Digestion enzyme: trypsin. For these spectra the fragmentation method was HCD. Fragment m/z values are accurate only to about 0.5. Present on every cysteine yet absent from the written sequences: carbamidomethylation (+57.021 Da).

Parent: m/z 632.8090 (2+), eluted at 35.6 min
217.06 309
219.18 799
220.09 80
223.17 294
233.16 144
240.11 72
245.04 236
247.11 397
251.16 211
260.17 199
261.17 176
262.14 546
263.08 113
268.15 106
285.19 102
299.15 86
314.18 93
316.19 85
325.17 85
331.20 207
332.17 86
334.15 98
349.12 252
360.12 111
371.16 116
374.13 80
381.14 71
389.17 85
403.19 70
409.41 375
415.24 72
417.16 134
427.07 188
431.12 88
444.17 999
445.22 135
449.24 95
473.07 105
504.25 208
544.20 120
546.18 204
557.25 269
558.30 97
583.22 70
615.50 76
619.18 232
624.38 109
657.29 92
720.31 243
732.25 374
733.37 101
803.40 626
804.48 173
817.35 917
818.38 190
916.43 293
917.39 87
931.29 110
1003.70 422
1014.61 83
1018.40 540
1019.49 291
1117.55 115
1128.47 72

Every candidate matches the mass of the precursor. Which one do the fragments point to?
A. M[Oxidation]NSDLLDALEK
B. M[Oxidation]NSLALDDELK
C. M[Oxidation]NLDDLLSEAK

B: M[Oxidation]NSLALDDELK.

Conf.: high, 99%
Assigned peaks: y2 (260.17) | y3 (389.17) | y4 (504.25) | y5 (619.18) | y6 (732.25) | y7 (803.40) | y8 (916.43) | y9 (1003.70) | y10 (1117.55) | b2 (262.14) | b3 (349.12) | y3-H2O (371.16) | b2-NH3 (245.04) | b3-H2O (331.20) | b4-H2O (444.17) | y6 13C (733.37) | y7 13C (804.48) | y8 13C (917.39)